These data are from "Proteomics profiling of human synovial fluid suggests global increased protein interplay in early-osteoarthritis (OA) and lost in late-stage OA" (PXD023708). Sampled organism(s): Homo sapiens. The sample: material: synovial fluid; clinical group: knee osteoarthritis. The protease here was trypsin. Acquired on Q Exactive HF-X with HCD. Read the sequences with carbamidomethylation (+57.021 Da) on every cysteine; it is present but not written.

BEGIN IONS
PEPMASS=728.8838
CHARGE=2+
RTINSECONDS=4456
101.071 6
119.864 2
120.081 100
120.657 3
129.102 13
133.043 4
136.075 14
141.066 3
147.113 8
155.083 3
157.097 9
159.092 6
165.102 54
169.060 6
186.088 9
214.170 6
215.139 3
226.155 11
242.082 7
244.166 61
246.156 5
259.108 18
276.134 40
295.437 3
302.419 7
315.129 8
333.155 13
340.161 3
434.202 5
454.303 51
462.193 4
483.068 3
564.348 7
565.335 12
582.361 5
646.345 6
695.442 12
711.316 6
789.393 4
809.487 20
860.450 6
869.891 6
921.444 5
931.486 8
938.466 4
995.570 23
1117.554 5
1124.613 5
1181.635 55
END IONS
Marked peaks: y1 at 147.11, y2 at 244.17, y4 at 454.30, y5 at 582.36, y6 at 695.44, y7 at 809.49, y8 at 995.57, y9 at 1124.61, y10 at 1181.64, b2 at 276.13, b3 at 333.16, y1-H2O at 129.10, y2-H2O at 226.16, y5-NH3 at 565.34, y11-H2O++ at 646.35, b2-NH3 at 259.11, QG internal at 186.09, QGE internal at 315.13, imm. Q at 101.07, imm. F at 120.08, imm. W at 159.09
Potential peptides:
#1 FQGEWNLQPLPK (99%)
PTMs: none | Calculated monoisotopic mass: 1455.7510 Da | Precursor mass error: +1.4 ppm | Intensity explained: 71% | Protein: Dopamine beta-hydroxylase (DBH, P09172) | Residues: 573-584 | Residues the ladder does not order: F1-Q2, P9-L10